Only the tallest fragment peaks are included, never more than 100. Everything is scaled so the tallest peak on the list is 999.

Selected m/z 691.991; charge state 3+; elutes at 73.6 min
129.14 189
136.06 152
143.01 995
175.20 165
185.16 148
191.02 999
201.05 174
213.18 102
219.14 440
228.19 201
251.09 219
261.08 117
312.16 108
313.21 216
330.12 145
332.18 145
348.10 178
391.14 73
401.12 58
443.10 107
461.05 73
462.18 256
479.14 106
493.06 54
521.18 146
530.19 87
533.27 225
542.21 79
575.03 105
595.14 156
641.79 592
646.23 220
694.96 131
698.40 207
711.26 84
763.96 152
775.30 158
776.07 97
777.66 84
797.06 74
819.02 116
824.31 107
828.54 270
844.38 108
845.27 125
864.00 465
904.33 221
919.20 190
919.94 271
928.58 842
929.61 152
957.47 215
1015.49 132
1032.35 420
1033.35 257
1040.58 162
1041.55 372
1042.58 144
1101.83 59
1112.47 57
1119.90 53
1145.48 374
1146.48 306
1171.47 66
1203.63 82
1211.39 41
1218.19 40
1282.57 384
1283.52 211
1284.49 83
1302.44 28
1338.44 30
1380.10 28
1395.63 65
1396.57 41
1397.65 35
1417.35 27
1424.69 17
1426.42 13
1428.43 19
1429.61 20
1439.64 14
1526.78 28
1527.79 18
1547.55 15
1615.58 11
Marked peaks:
a2+ 191.02
b2+ 219.14
b3-H2O+ 330.12
b3+ 348.10
y3+ 391.14
b4-H2O+ 401.12
y4+ 462.18
b5-H2O+ 530.19
y5+ 533.27
y11++ 641.79
y6+ 646.23
y12++ 698.40
y13++ 763.96
y7+ 775.30
y14++ 828.54
y15++ 864.00
y8+ 904.33
y16++ 928.58
y9+ 1032.35
y9+ iso1 1033.35
y10+ 1145.48
y10+ iso1 1146.48
y11+ 1282.57
y11+ iso1 1283.52
y12+ 1395.63
y12+ iso1 1396.57
y13+ 1526.78
y13+ iso1 1527.79
What it could be:
#1 SMEAEMIHLQEELAASER (99%)
PTMs: none
Molecular formula: C85H140N24O32S2
Calculated mass: 2072.9507 Da
Bond coverage: 14 of 17
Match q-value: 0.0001
Taxon: Xenopus laevis

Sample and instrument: The material is from Xenopus laevis. Sample details: material: egg extract; extract: biotinylated H3.3 N-terminal tail peptide pull-down, streptavidin beads. Proteolysis was carried out with trypsin. Acquired on Orbitrap Fusion with HCD. Fragment tolerance: 0.5 m/z.